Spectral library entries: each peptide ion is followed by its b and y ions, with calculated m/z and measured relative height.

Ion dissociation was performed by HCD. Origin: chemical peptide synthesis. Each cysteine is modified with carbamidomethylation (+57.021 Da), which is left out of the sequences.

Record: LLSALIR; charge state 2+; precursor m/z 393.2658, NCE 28
- 175.119 <50> [y(1)]
- 227.175 <120> [b(2)]
- 288.203 <20> [y(2)]
- 314.207 <10> [b(3)]
- 385.245 <10> [b(4)]
- 401.287 <40> [y(3)]
- 472.324 <70> [y(4)]
- 559.356 <999> [y(5)]
- 672.440 <150> [y(6)]

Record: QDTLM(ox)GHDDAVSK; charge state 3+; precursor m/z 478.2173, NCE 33
- 147.113 <400> [y(1)]
- 234.145 <799> [y(2)]
- 244.093 <70> [b(2)]
- 333.213 <90> [y(3)]
- 386.185 <360> [y(7) 2+]
- 400.174 <10> [b(7) 2+]
- 404.250 <180> [y(4)]
- 414.696 <609> [y(8) 2+]
- 488.214 <999> [y(9) 2+]
- 519.277 <140> [y(5)]
- 544.756 <390> [y(10) 2+]
- 595.280 <190> [y(11) 2+]
- 634.304 <330> [y(6)]
- 652.793 <80> [y(12) 2+]
- 771.363 <90> [y(7)]
- 828.385 <230> [y(8)]
- 975.420 <60> [y(9)]

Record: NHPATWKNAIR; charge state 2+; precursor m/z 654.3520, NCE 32
- 175.119 <70> [y(1)]
- 252.109 <779> [b(2)]
- 349.162 <20> [b(3)]
- 420.199 <10> [b(4)]
- 473.283 <30> [y(4)]
- 480.275 <10> [y(8) 2+]
- 528.801 <250> [y(9) 2+]
- 597.331 <50> [y(10) 2+]
- 601.378 <30> [y(5)]
- 787.457 <40> [y(6)]
- 888.505 <50> [y(7)]
- 959.542 <70> [y(8)]
- 1056.595 <999> [y(9)]

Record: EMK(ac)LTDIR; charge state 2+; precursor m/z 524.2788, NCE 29
- 175.119 <100> [y(1)]
- 261.090 <30> [b(2)]
- 288.203 <959> [y(2)]
- 394.237 <210> [y(6) 2+]
- 403.230 <220> [y(3)]
- 431.196 <160> [b(3)]
- 459.758 <50> [y(7) 2+]
- 504.278 <799> [y(4)]
- 544.280 <10> [b(4)]
- 617.362 <999> [y(5)]
- 787.467 <380> [y(6)]
- 918.508 <20> [y(7)]

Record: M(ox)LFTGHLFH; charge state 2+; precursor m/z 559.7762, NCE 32
- 156.077 <999> [y(1)]
- 261.127 <350> [b(2)]
- 277.148 <10> [y(4) 2+]
- 303.145 <320> [y(2)]
- 305.658 <20> [y(5) 2+]
- 352.165 <20> [b(6) 2+]
- 356.182 <40> [y(6) 2+]
- 408.195 <260> [b(3)]
- 416.229 <190> [y(3)]
- 429.716 <110> [y(7) 2+]
- 482.241 <20> [b(8) 2+]
- 486.259 <40> [y(8) 2+]
- 509.243 <20> [b(4)]
- 553.288 <120> [y(4)]
- 566.264 <40> [b(5)]
- 610.310 <290> [y(5)]
- 711.357 <470> [y(6)]
- 816.407 <110> [b(7)]
- 858.426 <659> [y(7)]
- 963.476 <70> [b(8)]
- 971.510 <100> [y(8)]